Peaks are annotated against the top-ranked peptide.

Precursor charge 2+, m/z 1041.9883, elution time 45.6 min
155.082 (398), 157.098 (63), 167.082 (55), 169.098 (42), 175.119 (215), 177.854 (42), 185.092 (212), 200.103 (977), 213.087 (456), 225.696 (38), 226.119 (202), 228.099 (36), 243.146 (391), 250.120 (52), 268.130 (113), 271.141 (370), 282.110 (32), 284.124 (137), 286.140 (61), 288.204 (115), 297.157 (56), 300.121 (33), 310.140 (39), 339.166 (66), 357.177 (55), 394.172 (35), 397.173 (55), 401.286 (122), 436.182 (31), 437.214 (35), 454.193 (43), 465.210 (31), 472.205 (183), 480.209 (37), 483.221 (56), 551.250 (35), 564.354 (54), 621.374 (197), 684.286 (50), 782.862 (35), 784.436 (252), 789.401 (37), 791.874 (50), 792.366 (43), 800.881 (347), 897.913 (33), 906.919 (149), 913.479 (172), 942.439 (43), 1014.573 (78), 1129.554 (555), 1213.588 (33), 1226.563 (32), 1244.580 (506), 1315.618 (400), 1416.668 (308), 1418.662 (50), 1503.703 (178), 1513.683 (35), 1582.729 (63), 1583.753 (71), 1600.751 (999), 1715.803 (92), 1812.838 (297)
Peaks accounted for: 175.119 (y1+); 288.204 (y2+); 401.286 (y3+); 564.354 (y4+); 621.374 (y5+); 784.436 (y6+); 913.479 (y7+); 1129.554 (y9+); 1244.580 (y10+); 1315.618 (y11+); 1416.668 (y12+); 1503.703 (y13+); 1600.751 (y14+); 800.881 (y14++); 1812.838 (y16+); 906.919 (y16++); 942.439 (y17++); 200.103 (b3+); 271.141 (b4+); 483.221 (b6+); 1226.563 (y10-H2O+); 1582.729 (y14-H2O+); 791.874 (y14-H2O++); 792.366 (y14-NH3++); 897.913 (y16-H2O++); 465.210 (b6-H2O+); 243.146 (a4+); 157.098 (internal PS-CO); 167.082 (internal PS-H2O); 169.098 (internal AP); 185.092 (internal PS); 213.087 (internal PD); 268.130 (internal PST-H2O); 282.110 (internal DPS-H2O); 284.124 (internal APD); 286.140 (internal PST); 297.157 (internal GAAP); 300.121 (internal DPS); 310.140 (internal PDP); 357.177 (internal PSTA); 397.173 (internal PDPS); 472.205 (internal PSTAD)
Putative IDs: {"AGAAPDPSTADSEEYGYILR": "high"}
Modified residues: none
Error: +3.8 ppm
Precursor neutral mass: 2081.962 Da
Order taken from the database: A1-A3, P5-D6, S12-E13

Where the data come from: The sample derives from Streptomyces peucetius subsp. caesius. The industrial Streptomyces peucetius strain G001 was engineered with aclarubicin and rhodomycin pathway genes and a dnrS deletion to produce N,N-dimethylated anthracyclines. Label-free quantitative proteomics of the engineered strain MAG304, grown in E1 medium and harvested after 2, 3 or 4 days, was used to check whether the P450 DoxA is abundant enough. The proteins had been digested by trypsin. Fragmentation was carried out by HCD, with Q Exactive HF as the instrument.